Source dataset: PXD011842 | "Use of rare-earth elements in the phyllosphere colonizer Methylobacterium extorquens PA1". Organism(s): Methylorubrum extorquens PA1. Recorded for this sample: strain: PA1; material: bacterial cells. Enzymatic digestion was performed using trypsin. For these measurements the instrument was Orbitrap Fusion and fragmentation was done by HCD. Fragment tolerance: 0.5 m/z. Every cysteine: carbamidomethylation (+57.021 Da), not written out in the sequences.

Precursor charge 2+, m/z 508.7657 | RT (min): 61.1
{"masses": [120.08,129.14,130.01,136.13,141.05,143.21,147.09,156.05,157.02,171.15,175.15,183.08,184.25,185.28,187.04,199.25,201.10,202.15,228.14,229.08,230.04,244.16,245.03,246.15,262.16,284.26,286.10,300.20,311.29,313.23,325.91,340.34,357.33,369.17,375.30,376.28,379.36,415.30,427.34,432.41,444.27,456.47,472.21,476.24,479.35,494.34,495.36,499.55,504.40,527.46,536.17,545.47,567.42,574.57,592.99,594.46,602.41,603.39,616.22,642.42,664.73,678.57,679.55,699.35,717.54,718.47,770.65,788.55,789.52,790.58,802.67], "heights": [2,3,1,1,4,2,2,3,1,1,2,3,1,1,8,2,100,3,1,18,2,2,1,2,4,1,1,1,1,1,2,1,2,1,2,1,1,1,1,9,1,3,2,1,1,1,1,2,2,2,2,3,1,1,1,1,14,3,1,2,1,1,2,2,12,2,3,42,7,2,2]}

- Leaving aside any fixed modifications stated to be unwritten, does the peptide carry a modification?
  No modification to report.

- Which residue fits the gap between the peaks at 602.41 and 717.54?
  Difference 115.13, in line with aspartate (D) (residue mass 115.03).

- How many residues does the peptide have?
  The peptide is 10 residues long.

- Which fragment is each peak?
  y1-H2O = 129.14; y1 = 147.09; a2 = 201.10; b2 = 229.08; y2 = 262.16; y3 = 375.30; y4 = 432.41; b5 = 472.21; y5 = 545.47; y6 = 602.41; y6 isotope = 603.39; b7 = 642.42; y7 = 717.54; y7 isotope = 718.47; y8-H2O = 770.65; y8 = 788.55; y8 isotope = 789.52

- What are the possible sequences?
  DIADGLGLDK (very high)

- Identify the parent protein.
  Probable periplasmic serine endoprotease DegP-like (degP, A0A1P8QMN7), residues 310 to 319 (shared; other genes: 2).

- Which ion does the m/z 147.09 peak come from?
  m/z 147.09 = y1; the last residue (K), charge 1+.

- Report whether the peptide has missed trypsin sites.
  Count: 0.